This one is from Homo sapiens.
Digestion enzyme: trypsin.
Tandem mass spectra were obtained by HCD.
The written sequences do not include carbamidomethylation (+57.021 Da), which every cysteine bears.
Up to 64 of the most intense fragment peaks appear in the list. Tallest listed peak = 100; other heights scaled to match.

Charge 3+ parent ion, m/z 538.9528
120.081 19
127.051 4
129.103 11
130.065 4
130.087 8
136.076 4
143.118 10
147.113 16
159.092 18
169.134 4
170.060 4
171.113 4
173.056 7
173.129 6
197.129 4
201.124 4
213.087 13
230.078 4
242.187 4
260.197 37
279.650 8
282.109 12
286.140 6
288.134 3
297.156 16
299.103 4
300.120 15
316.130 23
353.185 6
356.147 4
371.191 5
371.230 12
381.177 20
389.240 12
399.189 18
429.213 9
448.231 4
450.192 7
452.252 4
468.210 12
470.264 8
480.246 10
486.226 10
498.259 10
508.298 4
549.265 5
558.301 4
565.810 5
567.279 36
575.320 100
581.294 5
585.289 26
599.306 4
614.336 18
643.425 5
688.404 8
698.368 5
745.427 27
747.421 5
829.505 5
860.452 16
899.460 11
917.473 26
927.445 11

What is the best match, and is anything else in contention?
VPDSVSLGN[+0.9840]GIWELK
Confidence: 99%
Also possible: none

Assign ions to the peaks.
129.10 y1-18 | 130.09 y1-17 | 143.12 internal LG-28 | 147.11 y1 | 159.09 immonium W | 169.13 a2 | 171.11 internal LG | 173.06 internal GN[+0.9840] | 173.13 internal SL-28 | 197.13 b2 | 201.12 internal SL | 213.09 internal PD | 230.08 internal GN[+0.9840]G | 242.19 y2-18 | 260.20 y2 | 279.65 y4-17^2 | 282.11 internal PDS-18 | 286.14 internal LGN[+0.9840] | 288.13 internal WE-28 | 300.12 internal PDS | 316.13 internal WE | 371.19 a4 | 371.23 y3-18 | 381.18 b4-18 | 389.24 y3 | 399.19 b4 | 429.21 internal IWE | 470.26 a5 | 480.25 b5-18 | 498.26 b5 | 567.28 b6-18 | 575.32 y4 | 585.29 b6 | 599.31 internal PDSVSL | 688.40 y5 | 698.37 b7 | 745.43 y6 | 860.45 y7 | 899.46 y8-18 | 917.47 y8 | 927.45 b10

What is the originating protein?
Cytoplasmic tyrosine-protein kinase BMX (BMX, P51813), residues 399 to 413.

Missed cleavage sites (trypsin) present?
Missed sites: 0.

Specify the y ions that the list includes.
y1, y2, y3, y4, y5, y6, y7 and y8.

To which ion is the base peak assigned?
The ion at m/z 575.320 is y4, corresponding to the last 4 residues (WELK), charge 1+.